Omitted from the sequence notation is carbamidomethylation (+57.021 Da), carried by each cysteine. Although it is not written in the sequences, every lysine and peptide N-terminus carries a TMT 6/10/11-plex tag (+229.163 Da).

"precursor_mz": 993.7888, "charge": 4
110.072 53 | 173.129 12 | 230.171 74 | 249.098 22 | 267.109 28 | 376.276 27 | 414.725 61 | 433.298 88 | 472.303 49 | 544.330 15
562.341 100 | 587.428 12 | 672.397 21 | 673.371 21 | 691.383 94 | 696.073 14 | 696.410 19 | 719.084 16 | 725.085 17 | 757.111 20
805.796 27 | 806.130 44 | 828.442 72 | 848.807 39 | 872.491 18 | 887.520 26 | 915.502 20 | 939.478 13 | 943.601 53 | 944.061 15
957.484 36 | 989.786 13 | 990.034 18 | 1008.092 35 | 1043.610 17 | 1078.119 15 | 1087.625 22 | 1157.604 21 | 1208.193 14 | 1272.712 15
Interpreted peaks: y1 +K at 376.28, y2 +G at 433.30, y3 +E at 562.34, y4 +E at 691.38, y5 +H at 828.44, y5++ at 414.73, y6 +E at 957.48, y8 +SL at 1157.60, b1 +K at 587.43, b4 +QID at 943.60, b4++ at 472.30, b9++ at 887.52, b10++ +L at 944.06, b11++ +Q at 1008.09, b11+++ at 672.40, b12++ +A at 1043.61, b12+++ at 696.07, b13+++ +S at 725.09, b15++ +LE at 1208.19, b15+++ at 805.80, b16++ +E at 1272.71, b16+++ at 848.81, b17+++ +A at 872.49, b18+++ +E at 915.50, y3-H2O at 544.33, y4-H2O at 673.37, y6-H2O at 939.48, b13-H2O++ at 1078.12, int EH-H2O at 249.10, int EH at 267.11, Imm-H at 110.07, cleaved tag at 230.17, b12+++ iso1 at 696.41, b15+++ iso1 at 806.13
Match: KQIDQEKSELQASLEEAEASLEHEEGK, 0.99
Modifications: only the fixed ones
Formula: C159[13C]16H287N39[15N]4O60
Calculated monoisotopic mass: 3971.1147 Da
Precursor error: +2.9 ppm
Share of listed intensity explained: 92%
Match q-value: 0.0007
Taxon: Mus musculus
Order not shown by the fragments: Q2-D4, Q5-E9, L14-E15, S20-L21

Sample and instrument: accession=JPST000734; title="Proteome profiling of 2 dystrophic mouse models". Sampled organism(s): Mus musculus. Experimental condition: strain: C57BL/6 background; material: tibialis anterior muscle; health: mixed: healthy and Duchenne muscular dystrophy models; multiplexed genotypes: wild type, mdx, mdx52 (3 mice each); fraction: IEF fraction 43. For digestion, trypsin was used. Run on Q Exactive, fragmented with HCD.